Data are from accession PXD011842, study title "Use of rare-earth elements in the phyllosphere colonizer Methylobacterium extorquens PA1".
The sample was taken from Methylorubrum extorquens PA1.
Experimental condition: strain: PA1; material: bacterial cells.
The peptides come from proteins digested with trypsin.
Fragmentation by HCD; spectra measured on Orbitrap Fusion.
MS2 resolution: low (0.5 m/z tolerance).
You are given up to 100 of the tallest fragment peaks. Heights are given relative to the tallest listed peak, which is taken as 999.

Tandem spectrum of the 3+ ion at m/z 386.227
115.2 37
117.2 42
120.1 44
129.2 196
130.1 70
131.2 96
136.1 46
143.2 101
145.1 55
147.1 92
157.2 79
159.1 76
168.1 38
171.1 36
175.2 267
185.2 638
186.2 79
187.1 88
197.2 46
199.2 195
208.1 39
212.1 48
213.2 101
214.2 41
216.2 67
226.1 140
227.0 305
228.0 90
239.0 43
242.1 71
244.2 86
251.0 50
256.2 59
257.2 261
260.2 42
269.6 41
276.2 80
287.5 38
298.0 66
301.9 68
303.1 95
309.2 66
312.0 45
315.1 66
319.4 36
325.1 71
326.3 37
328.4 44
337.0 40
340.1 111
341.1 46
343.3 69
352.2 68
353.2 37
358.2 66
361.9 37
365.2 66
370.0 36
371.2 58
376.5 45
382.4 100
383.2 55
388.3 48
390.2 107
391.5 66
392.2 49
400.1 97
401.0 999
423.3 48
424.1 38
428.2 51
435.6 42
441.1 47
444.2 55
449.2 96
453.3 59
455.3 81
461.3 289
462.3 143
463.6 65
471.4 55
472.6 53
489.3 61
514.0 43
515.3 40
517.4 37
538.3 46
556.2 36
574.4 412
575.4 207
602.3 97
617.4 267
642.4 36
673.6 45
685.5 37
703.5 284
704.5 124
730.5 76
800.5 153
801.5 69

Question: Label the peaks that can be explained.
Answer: {"175.2": "y1 +R", "303.1": "y2 +K", "390.2": "y3 +S", "461.3": "y4 +A", "574.4": "y5 +L", "703.5": "y6 +E", "800.5": "y7 +P", "401.0": "y7 2+", "213.2": "b2 +LV", "185.2": "a2", "575.4": "y5 M+1", "704.5": "y6 M+1", "801.5": "y7 M+1"}

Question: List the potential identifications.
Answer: LVGSPELASKR, 0.99

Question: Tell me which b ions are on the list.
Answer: b2.

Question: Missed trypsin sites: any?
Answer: Yes; the enzyme missed 1, after K10.

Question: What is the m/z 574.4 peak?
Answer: Identity of m/z 574.4: y5 - the last 5 residues (LASKR), charge 1+.